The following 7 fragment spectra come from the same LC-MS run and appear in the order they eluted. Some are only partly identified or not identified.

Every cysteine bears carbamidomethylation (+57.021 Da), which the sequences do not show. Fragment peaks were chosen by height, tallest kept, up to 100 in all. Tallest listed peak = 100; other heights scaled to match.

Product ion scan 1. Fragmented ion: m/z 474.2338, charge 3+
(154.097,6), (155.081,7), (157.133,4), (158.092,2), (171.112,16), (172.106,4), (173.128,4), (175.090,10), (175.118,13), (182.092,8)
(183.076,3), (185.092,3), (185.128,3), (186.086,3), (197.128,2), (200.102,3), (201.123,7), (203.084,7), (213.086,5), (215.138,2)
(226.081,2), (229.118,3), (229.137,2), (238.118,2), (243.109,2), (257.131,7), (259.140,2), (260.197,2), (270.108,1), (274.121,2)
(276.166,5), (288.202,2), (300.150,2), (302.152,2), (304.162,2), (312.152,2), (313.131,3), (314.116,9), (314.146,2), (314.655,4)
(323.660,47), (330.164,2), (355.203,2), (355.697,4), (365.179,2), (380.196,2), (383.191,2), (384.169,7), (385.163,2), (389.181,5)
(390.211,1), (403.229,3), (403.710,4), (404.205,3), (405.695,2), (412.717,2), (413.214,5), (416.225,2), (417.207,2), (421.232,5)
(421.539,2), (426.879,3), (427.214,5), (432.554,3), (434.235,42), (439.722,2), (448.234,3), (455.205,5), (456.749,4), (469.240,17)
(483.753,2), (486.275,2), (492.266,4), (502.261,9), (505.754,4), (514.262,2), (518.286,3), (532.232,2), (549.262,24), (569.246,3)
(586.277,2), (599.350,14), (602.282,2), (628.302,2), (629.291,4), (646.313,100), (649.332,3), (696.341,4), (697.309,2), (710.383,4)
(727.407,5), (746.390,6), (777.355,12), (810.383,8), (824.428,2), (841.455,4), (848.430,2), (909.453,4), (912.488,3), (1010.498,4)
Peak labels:
- 175.12: y1
- 229.12: b2
- 330.16: b3
- 599.35: b5
- 746.39: b6
- 158.09: y1-NH3
- 312.15: b3-H2O
- 469.24: b4-NH3
- 365.18: b6-NH3(2+)
- 201.12: a2
Proposed peptide: VETRIM[Oxidation]TPDDAR as its M+1 isotope (outside chance)

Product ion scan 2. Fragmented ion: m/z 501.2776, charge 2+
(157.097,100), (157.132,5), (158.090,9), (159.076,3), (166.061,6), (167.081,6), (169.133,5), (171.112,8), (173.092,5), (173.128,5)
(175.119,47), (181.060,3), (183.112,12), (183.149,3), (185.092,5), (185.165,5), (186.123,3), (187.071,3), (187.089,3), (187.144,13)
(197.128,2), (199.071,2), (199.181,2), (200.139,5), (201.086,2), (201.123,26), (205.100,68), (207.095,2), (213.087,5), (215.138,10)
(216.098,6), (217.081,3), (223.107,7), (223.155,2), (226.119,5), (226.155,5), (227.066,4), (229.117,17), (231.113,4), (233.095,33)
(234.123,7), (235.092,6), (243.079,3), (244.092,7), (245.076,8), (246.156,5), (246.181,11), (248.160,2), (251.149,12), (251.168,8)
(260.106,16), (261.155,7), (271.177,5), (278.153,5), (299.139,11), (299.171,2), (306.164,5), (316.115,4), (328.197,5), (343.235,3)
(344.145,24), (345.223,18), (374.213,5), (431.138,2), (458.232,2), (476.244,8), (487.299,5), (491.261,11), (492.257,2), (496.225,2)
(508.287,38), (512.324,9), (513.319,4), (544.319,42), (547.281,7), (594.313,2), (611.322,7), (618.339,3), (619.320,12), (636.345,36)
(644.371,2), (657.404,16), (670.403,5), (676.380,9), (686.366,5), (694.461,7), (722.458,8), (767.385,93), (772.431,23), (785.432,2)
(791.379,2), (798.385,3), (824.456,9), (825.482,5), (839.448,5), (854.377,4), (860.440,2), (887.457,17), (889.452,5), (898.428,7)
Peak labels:
- 175.12: y1
- 246.16: y2
- 374.21: y3
- 487.30: y4
- 544.32: y5
- 657.40: y6
- 772.43: y7
- 887.46: y8
- 229.12: b2
- 344.15: b3
- 158.09: y1-NH3
- 201.12: a2
- 492.26: p-NH3(2+)
- 299.17: internal GLQ
Proposed peptide: LDDLGLQAR as its M+1 isotope (secure)
Elemental formula: C42H73N13O15; Share of listed intensity explained: 23%; Protein match: DNA ligase (ligA, Q5LST6); Residues whose order the peaks leave open: none

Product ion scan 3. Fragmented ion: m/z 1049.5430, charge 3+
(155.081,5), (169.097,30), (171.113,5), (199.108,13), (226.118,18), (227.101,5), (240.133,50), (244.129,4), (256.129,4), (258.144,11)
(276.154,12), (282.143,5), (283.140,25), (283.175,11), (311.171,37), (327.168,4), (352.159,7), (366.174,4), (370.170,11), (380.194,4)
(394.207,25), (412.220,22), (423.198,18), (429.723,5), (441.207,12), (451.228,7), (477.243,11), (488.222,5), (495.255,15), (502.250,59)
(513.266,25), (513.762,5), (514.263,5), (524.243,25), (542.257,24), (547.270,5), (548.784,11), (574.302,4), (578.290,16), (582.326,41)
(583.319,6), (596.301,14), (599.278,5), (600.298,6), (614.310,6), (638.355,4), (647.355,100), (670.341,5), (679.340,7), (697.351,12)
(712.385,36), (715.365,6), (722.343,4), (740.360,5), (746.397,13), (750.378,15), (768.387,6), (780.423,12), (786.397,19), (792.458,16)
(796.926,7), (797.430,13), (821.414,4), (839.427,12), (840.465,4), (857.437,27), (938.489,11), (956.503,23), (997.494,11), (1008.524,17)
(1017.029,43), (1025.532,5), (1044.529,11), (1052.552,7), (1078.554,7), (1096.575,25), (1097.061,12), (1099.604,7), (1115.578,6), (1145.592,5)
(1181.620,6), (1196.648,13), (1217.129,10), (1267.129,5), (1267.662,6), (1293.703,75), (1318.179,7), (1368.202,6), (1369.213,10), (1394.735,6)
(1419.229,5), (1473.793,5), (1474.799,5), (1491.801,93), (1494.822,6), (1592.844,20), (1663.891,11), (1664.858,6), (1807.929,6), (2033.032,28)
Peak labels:
- 276.15: y2
- 502.25: y4
- 712.39: y6
- 1099.60: y10
- 1196.65: y11
- 1293.70: y12
- 647.36: y12(2+)
- 1394.74: y13
- 1491.80: y14
- 746.40: y14(2+)
- 1592.84: y15
- 796.93: y15(2+)
- 1663.89: y16
- 1807.93: y18
- 2033.03: y21
- 1017.03: y21(2+)
- 1052.55: y22(2+)
- 1145.59: y24(2+)
- 1368.20: y29(2+)
- 169.10: b2
- 240.13: b3
- 311.17: b4
- 412.22: b5
- 513.27: b6
- 614.31: b7
- 715.37: b8
- 786.40: b9
- 857.44: b10
- 956.50: b11
- 258.14: y2-H2O
- 638.36: y12-H2O(2+)
- 1473.79: y14-H2O
- 1474.80: y14-NH3
- 1008.52: y21-NH3(2+)
- 394.21: b5-H2O
- 495.26: b6-H2O
- 596.30: b7-H2O
- 697.35: b8-H2O
- 768.39: b9-H2O
- 839.43: b10-H2O
- 938.49: b11-H2O
- 1025.53: b12-H2O
- 1096.58: b13-H2O
- 283.18: a4
- 155.08: internal PG
- 171.11: internal AV
- 199.11: internal TP
- 226.12: internal APG
- 227.10: internal PE
- 244.13: internal AAT
- 256.13: internal SAP
- 282.14: internal PPS
- 283.14: internal PGAG
- 370.17: internal PGAGS
- 441.21: internal PGAGSA
- 582.33: internal PPSATK
Proposed peptide: PAAATTTTAAVSAPGAGSATPTPPSATKPLPEEK (secure)
Elemental formula: C136H224N36O49; Precursor mass error: -2.3 ppm; Share of listed intensity explained: 75%; Protein match: LysM domain/M23/M37 peptidase (SPO2686, Q5LQ10); Residues whose order the peaks leave open: P1-A2, P14-A16, G17-S18, S25-K28, P29-L30, P31-E32, E33-K34

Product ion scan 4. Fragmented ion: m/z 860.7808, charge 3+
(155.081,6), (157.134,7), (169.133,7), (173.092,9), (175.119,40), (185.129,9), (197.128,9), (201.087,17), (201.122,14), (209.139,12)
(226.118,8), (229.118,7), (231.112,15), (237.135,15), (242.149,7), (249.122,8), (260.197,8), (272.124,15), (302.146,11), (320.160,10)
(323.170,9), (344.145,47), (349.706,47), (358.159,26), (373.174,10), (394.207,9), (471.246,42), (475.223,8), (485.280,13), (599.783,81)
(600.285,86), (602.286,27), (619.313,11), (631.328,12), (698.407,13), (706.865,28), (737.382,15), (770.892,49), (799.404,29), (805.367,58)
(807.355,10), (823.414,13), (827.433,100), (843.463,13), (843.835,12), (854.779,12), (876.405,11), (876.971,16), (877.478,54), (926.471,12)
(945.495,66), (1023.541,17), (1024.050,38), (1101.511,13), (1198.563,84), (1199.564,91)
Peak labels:
- 175.12: y1
- 485.28: y4
- 698.41: y6
- 349.71: y6(2+)
- 706.87: y14(2+)
- 770.89: y16(2+)
- 827.43: y17(2+)
- 876.97: y18(2+)
- 945.50: y19(2+)
- 1023.54: y21(2+)
- 185.13: b2
- 242.15: b3
- 926.47: b9
- 619.31: y12-NH3(2+)
- 157.13: a2
- 854.78: p-NH3(3+)
- 320.16: internal YGV
- 877.48: y18(2+) 13C
- 1024.05: y21(2+) 13C
Proposed peptide: LAGEYGVHVLGASAPVSTGDGRPVNR as its M+1 isotope (probable)
Elemental formula: C111H179N35O36; Share of listed intensity explained: 39%; Protein match: Hydrolase, carbon-nitrogen family (SPOA0076, Q5LLF1); Residues whose order the peaks leave open: L1-A2, E4-Y5, G6-V7, G11-A12, S13-D20, G21-R22, P23-N25

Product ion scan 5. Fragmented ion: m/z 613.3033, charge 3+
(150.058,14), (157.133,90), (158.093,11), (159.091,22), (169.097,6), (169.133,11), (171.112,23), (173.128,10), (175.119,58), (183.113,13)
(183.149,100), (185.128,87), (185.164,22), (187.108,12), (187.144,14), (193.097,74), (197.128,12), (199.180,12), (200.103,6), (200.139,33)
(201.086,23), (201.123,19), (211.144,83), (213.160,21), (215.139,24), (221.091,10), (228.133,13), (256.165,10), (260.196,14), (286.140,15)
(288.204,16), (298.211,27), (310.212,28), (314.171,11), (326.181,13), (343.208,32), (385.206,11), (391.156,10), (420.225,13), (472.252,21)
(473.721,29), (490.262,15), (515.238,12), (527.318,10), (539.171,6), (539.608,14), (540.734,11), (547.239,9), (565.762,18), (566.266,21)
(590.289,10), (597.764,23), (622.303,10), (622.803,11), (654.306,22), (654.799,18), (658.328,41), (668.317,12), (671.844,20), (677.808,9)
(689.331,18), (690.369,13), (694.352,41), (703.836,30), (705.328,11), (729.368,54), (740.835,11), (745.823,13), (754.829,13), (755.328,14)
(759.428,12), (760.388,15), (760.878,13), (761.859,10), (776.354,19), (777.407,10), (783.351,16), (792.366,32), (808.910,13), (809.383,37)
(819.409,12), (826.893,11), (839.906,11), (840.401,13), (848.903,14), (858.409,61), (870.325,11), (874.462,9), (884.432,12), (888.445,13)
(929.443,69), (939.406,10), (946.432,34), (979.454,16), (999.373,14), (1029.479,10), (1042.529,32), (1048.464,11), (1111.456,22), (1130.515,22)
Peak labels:
- 175.12: y1
- 490.26: y4
- 694.35: y6
- 809.38: y7
- 946.43: y8
- 473.72: y8(2+)
- 547.24: y9(2+)
- 597.76: y10(2+)
- 654.31: y11(2+)
- 703.84: y12(2+)
- 760.39: y13(2+)
- 808.91: y14(2+)
- 539.61: y14(3+)
- 221.09: b2
- 158.09: y1-NH3
- 472.25: y4-H2O
- 1029.48: y9-CH4SO
- 515.24: y9-CH4SO(2+)
- 1130.52: y10-CH4SO
- 565.76: y10-CH4SO(2+)
- 622.30: y11-CH4SO(2+)
- 671.84: y12-CH4SO(2+)
- 193.10: a2
- 310.21: internal PLV
- 566.27: y10-CH4SO(2+) 13C
- 622.80: y11-CH4SO(2+) 13C
Proposed peptide: GYPLVITM[Oxidation]HDGFSVER as its M+1 isotope (secure)
Elemental formula: C82H125N21O25S; Share of listed intensity explained: 28%; Protein match: Cysteine synthase B (cysK, Q5LR83); Residues whose order the peaks leave open: G1-Y2, G11-F12, S13-E15

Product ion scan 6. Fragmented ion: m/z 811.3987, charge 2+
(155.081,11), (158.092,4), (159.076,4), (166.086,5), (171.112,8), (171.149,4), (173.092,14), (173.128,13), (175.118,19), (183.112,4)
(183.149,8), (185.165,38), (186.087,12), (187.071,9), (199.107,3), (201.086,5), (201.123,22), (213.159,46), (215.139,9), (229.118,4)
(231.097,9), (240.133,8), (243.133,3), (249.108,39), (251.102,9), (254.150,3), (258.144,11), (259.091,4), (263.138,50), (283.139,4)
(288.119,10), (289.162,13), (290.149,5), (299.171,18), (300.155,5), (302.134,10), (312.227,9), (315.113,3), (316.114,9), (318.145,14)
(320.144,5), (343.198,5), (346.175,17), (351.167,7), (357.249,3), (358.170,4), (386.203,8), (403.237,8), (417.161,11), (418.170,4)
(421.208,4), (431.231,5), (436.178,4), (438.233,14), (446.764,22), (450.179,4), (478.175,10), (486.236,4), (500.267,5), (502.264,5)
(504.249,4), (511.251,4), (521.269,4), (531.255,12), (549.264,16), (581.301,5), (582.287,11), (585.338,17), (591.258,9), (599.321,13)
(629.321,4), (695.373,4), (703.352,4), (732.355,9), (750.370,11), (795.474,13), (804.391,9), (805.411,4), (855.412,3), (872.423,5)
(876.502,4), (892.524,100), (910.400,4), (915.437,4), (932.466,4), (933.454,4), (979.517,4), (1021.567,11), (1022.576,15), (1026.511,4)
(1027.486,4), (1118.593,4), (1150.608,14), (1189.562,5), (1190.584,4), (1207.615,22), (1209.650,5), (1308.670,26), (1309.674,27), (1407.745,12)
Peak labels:
- 249.11: y2
- 320.14: y3
- 750.37: y7
- 910.40: y8
- 343.20: b4
- 599.32: b7
- 872.42: b9
- 1026.51: b11
- 1189.56: b12
- 231.10: y2-H2O
- 302.13: y3-H2O
- 732.36: y7-H2O
- 511.25: b6-NH3
- 581.30: b7-H2O
- 582.29: b7-NH3
- 695.37: b8-NH3
- 855.41: b9-NH3
Proposed peptide: AGITANAICPGYIATE (probable)
Elemental formula: C70H112N18O24S; Precursor mass error: +0.7 ppm; Share of listed intensity explained: 14%; Protein match: Acetoacetyl-CoA reductase (phbB, Q5LXA9); Peptide ends: one end was not made by the enzyme; Residues whose order the peaks leave open: A1-T4, A5-A7, P10-G11, T15-E16

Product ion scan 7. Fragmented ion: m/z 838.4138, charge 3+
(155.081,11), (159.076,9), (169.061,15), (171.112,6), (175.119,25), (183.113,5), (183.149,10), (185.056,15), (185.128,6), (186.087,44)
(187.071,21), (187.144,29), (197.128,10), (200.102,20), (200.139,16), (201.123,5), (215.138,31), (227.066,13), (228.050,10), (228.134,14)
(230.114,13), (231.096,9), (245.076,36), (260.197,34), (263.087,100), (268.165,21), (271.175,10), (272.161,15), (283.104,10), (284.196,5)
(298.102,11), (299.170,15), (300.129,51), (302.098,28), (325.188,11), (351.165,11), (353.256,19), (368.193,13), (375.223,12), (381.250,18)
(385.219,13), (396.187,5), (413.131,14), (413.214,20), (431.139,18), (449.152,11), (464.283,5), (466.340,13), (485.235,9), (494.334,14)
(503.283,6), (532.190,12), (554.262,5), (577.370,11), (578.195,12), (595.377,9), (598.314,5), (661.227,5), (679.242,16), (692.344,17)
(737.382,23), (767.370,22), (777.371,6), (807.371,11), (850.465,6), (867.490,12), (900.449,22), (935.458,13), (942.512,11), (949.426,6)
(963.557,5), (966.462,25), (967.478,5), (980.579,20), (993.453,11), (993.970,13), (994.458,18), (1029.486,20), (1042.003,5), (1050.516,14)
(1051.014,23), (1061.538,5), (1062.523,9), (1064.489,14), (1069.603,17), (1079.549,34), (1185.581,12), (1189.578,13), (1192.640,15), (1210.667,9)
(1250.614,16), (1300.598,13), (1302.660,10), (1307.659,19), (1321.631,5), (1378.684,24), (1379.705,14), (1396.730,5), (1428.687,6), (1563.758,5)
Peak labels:
- 260.20: y2
- 375.22: y3
- 503.28: y5
- 737.38: y7
- 900.45: y8
- 1029.49: y9
- 1185.58: y11
- 1300.60: y12
- 1428.69: y13
- 993.97: y18(2+)
- 1050.52: y19(2+)
- 186.09: b2
- 300.13: b3
- 413.21: b4
- 1042.00: y19-NH3(2+)
- 169.06: b2-NH3
- 283.10: b3-NH3
- 396.19: b4-NH3
- 385.22: a4
- 1051.01: y19(2+) 13C
Proposed peptide: ANNILTQAEEKDGVEYSFGADIK as its M+1 isotope (secure)
Elemental formula: C109H170N28O40; Share of listed intensity explained: 24%; Protein match: Glycine--tRNA ligase beta subunit (glyS, Q5LTQ5); Residues whose order the peaks leave open: A1-N2, T6-E10, G13-V14, S17-F18, G19-A20, I22-K23

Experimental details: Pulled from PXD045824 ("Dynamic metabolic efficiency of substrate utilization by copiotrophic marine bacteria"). Species listed for the study: Alteromonas macleodii and Ruegeria pomeroyi DSS-3. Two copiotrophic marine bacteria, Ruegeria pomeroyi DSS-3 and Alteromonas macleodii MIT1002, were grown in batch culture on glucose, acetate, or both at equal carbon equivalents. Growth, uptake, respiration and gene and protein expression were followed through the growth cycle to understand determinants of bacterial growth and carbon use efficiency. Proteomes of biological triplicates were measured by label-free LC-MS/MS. Sample conditions: strain: DSS-3; material: cells; medium: acetate. The proteins underwent trypsin digestion. Acquired on Orbitrap Fusion.